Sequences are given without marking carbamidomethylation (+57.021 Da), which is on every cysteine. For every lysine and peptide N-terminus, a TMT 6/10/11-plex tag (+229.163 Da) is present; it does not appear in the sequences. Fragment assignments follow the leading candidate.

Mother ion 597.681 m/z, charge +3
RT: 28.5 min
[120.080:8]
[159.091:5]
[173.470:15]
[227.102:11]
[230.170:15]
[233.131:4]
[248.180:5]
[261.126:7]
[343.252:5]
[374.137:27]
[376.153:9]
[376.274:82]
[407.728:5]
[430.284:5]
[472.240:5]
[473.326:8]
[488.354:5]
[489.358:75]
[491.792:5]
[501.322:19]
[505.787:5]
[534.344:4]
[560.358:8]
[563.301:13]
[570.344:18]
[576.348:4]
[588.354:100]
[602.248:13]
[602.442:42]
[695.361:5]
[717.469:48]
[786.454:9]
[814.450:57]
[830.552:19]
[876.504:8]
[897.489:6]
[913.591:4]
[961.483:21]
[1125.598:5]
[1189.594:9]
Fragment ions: 227.10 int. PE | 230.17 tag ion | 233.13 int. M[Oxidation]L-CO | 261.13 int. M[Oxidation]L | 343.25 b1 | 374.14 int. PEM[Oxidation] | 376.15 int. M[Oxidation]LD | 376.27 y1 | 430.28 b2 | 473.33 a3 | 489.36 y2 | 501.32 b3 | 560.36 a4 | 570.34 b4-H2O | 576.35 prec-CH4SO 3+ | 588.35 b4 | 602.25 int. PEM[Oxidation]LD | 602.44 y3 | 717.47 y4 | 786.45 a6 | 814.45 b6 | 830.55 y5 | 897.49 b7-CH4SO | 913.59 y6-CH4SO | 961.48 b7 | 1125.60 b9-CH4SO | 1189.59 b9
ID: LSASPEM[Oxidation]LDLLK
Posterior probability: 99%
Monoisotopic mass: 1790.0265 Da; Explained intensity: 88%; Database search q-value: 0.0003; Observed mass: 1790.021 Da

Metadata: The origin of the sample is Thermochaetoides thermophila. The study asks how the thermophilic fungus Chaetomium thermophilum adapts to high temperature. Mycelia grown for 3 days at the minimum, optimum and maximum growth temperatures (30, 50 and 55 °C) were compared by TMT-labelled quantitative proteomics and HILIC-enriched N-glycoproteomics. Sample conditions: strain: CGMCC 3.17990; material: mycelium; medium: CCM medium; time: 3 days growth; temperature: 30, 50 and 55 °C mixed in one TMT set; fraction: 4. The proteins underwent trypsin digestion. The peptide ions were fragmented by HCD; the mass spectrometer was Q Exactive Plus.